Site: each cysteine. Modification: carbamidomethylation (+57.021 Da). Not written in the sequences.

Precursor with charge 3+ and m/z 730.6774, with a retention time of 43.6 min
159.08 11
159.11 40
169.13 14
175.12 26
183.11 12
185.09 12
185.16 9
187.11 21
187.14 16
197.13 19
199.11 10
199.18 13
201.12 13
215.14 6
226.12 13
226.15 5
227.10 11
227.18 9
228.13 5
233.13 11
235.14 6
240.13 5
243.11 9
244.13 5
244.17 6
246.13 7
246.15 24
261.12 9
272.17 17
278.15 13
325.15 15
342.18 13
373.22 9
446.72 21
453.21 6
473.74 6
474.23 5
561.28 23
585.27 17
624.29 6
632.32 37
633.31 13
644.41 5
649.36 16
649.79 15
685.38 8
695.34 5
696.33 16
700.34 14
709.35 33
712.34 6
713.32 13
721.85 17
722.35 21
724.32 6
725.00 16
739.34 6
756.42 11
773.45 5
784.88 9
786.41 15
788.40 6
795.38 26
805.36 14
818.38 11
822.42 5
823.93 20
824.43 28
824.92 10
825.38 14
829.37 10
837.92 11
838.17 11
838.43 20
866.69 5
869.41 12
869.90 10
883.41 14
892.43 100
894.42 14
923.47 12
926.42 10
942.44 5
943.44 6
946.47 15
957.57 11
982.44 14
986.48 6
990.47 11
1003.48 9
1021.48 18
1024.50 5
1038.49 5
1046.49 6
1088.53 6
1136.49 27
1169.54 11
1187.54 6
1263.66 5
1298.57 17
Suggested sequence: [Gln->pyro-Glu]-QVNQKDETKDEPYAWEAR [high]
PTMs: cyclisation to pyroglutamate on the N-terminus; Formula: C95H140N26O34; Theoretical neutral mass: 2189.0025 Da; Explained intensity: 39%; Bonds covered: 15 of 17; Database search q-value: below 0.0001; Stretches of unproven order: Q1-V2, W15-E16
Fragment ions: 175.12 y1, 183.11 a2, 246.15 y2, 325.15 b3, 342.18 VNQ internal, 446.72 y7(2+), 453.21 b4, 561.28 y4, 585.27 b10(2+), 624.29 y10-17(2+), 632.32 y5, 649.79 b11(2+), 696.33 b6, 725.00 precursor-17(3+), 739.34 y12-17(2+), 795.38 y6, 805.36 y13(2+), 825.38 b7, 869.41 y14(2+), 892.43 y7, 926.42 b8, 990.47 y16(2+), 1003.48 y8-18, 1021.48 y8, 1136.49 y9, 1169.54 b10, 1298.57 b11

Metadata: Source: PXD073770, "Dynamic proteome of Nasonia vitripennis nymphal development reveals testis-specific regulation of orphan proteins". The sample was taken from Nasonia vitripennis. The proteins had been digested by trypsin. Tandem mass spectra were obtained on Q Exactive HF.